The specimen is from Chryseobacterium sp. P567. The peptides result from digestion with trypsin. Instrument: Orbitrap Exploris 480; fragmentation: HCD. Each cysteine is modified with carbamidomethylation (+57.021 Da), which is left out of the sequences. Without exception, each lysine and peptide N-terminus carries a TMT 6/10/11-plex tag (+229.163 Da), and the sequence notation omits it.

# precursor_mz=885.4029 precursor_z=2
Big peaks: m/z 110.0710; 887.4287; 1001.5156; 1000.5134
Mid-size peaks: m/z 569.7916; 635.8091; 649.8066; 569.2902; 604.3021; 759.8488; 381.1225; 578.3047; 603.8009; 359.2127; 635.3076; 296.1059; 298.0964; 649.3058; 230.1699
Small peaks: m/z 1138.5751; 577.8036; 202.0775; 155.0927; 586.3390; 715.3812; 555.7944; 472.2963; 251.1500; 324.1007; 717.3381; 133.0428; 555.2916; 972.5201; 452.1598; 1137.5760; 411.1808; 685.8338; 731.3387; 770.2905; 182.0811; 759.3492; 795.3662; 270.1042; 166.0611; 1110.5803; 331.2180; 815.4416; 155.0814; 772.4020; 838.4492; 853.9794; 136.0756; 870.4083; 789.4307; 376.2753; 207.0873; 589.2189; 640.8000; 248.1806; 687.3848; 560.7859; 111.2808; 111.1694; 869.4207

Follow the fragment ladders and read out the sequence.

The uncharged mass of the precursor at m/z 885.4029 (2+) is 1768.791 Da.

b series, N-terminal end first, starting from the mass of a proton (1.007):
b1 359.2127: +358.2054 = E with the terminal +229.16
b2 472.2963: +113.0836 = L/I
b3 586.3390: +114.0427 = N
b4 715.3812: +129.0422 = E
b5 772.4020: +57.0208 = G
b6 887.4287: +115.0267 = D
b7 1000.5134: +113.0847 = L/I
b8 1137.5760: +137.0626 = H
Going from the last b ion to the whole peptide (MH+ minus water): 614.21 = a gap (residues unknown)

Partial sequence: ELNEGDLH<gap 614.21>. Read L as L or I.

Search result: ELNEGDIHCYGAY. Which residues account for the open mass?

614.21 = C[Carbamidomethyl]YGAY (calculated 614.216)
Calculated mass 1768.793 Da; observed 1768.791 Da.

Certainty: 0.99
Peaks accounted for: {"imm. H": 110.07, "imm. C(cam)": 133.04, "imm. Y": 136.08, "y(1)+": 182.08, "tag ion": 230.17, "internal IH": 251.15, "internal CY-CO": 296.11, "internal HC": 298.10, "internal CY": 324.10, "a(1)+": 331.22, "b(1)+": 359.21, "internal CYG": 381.12, "internal IHC": 411.18, "internal CYGA": 452.16, "b(2)+": 472.30, "b(8)++": 569.29, "b(3)+": 586.34, "b(9)++": 649.31, "a(4)+": 687.38, "b(4)+": 715.38, "b(11)++": 759.35, "y(6)+": 770.29, "b(5)+": 772.40, "b(6)-H2O+": 869.42, "b(6)-NH3+": 870.41, "b(6)+": 887.43, "a(7)+": 972.52, "b(7)+": 1000.51, "b(7)+ iso1": 1001.52, "b(8)+": 1137.58}